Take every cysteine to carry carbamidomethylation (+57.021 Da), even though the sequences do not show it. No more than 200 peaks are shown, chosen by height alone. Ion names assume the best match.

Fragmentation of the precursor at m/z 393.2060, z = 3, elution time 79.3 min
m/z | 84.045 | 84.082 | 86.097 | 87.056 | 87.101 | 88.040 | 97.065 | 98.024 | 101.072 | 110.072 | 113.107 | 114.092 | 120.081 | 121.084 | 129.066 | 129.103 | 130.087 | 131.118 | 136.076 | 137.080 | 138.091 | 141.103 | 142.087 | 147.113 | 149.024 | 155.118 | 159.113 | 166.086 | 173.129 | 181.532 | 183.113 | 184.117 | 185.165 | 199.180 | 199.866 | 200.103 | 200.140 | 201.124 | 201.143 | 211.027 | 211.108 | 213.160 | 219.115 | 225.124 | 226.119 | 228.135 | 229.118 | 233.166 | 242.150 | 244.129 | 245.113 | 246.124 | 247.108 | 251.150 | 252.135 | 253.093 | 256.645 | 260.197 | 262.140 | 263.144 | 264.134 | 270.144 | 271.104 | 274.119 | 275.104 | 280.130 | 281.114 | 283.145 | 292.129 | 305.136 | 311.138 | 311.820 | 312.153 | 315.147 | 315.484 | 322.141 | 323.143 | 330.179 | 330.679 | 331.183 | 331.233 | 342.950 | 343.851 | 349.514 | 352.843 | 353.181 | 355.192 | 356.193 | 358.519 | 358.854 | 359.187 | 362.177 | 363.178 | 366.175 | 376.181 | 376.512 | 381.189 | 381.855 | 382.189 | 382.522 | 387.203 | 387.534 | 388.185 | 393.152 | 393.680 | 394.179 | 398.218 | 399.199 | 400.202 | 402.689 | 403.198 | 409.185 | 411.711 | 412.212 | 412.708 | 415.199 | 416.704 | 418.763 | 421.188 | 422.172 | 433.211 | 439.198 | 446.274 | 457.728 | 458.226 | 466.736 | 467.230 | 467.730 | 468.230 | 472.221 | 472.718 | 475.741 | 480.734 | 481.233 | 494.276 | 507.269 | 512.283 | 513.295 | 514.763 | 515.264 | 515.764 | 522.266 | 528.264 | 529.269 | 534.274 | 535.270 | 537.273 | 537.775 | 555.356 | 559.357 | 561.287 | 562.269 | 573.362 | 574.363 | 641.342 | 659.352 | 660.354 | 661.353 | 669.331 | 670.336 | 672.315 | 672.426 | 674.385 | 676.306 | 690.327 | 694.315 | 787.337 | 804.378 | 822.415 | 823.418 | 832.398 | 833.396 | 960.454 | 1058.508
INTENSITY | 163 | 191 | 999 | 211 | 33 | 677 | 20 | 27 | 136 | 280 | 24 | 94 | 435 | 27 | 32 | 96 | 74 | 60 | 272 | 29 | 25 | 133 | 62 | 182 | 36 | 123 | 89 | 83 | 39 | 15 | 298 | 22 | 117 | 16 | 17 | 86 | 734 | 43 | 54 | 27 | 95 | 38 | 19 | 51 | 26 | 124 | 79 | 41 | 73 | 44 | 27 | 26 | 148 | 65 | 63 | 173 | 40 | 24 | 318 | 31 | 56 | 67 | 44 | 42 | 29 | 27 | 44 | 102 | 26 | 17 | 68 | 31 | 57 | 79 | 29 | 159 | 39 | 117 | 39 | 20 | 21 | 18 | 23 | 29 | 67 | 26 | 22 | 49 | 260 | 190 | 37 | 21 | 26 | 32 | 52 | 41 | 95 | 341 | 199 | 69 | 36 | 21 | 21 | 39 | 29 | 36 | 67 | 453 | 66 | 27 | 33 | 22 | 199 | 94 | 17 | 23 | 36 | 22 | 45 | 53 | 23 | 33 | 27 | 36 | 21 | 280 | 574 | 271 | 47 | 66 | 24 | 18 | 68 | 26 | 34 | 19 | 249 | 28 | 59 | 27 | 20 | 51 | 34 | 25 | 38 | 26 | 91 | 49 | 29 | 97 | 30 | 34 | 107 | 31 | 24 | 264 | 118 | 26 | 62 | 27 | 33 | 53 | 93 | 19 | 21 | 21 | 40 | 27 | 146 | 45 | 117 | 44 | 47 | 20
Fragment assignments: 147.113 -> y1+ +K; 262.140 -> y2+ +D; 399.199 -> y3+ +H; 200.103 -> y3++; 512.283 -> y4+ +I; 256.645 -> y4++; 659.352 -> y5+ +F; 330.179 -> y5++; 822.415 -> y6+ +Y; 411.711 -> y6++; 475.741 -> y7++ +Q; 355.192 -> y8+++ +L; 228.135 -> b2+ +NL; 356.193 -> b3+ +Q; 129.103 -> y1-H2O+; 130.087 -> y1-NH3+; 244.129 -> y2-H2O+; 245.113 -> y2-NH3+; 381.189 -> y3-H2O+; 494.276 -> y4-H2O+; 641.342 -> y5-H2O+; 403.198 -> y6-NH3++; 466.736 -> y7-H2O++; 467.230 -> y7-NH3++; 211.108 -> b2-NH3+; 87.056 -> a1+; 200.140 -> a2+; 387.203 -> prec-H2O+++; 242.150 -> internal LQ; 251.150 -> internal IH; 253.093 -> internal HD; 264.134 -> internal QY-CO; 283.145 -> internal YF-CO; 292.129 -> internal QY; 311.138 -> internal YF; 366.175 -> internal IHD; 398.218 -> internal FIH; 439.198 -> internal QYF; 561.287 -> internal YFIH; 84.045 -> imm Q-NH3; 84.082 -> imm K-NH3; 86.097 -> imm L/I; 88.040 -> imm D; 101.072 -> imm Q; 110.072 -> imm H; 120.081 -> imm F; 136.076 -> imm Y; 87.101 -> imm L/I isotope; 121.084 -> imm F isotope; 137.080 -> imm Y isotope; 201.143 -> a2+ isotope; 263.144 -> y2+ isotope; 330.679 -> y5++ isotope; 331.183 -> y5++ 2nd isotope; 387.534 -> prec-H2O+++ isotope; 400.202 -> y3+ isotope; 412.212 -> y6++ isotope; 467.730 -> y7-NH3++ isotope; 468.230 -> y7-NH3++ 2nd isotope; 660.354 -> y5+ isotope; 661.353 -> y5+ 2nd isotope; 823.418 -> y6+ isotope
Candidate sequences:
1) NLQYFIHDK: confident
Modifications: none
Elemental formula: C55H80N14O15
Monoisotopic mass: 1176.5928 Da
Error: +2.9 ppm
Cleavages seen: 8 of 8
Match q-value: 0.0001
Neutral mass: 1176.596 Da

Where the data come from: The analysed material came from Saccharomyces cerevisiae. Conditions of this sample: treatment: anti-FLAG pull-down (bait Xrn1-FLAG); extract: SDS-PAGE in-gel tryptic digest. The peptides result from digestion with trypsin. Mass spectrometer: Q Exactive. Fragmentation method: HCD.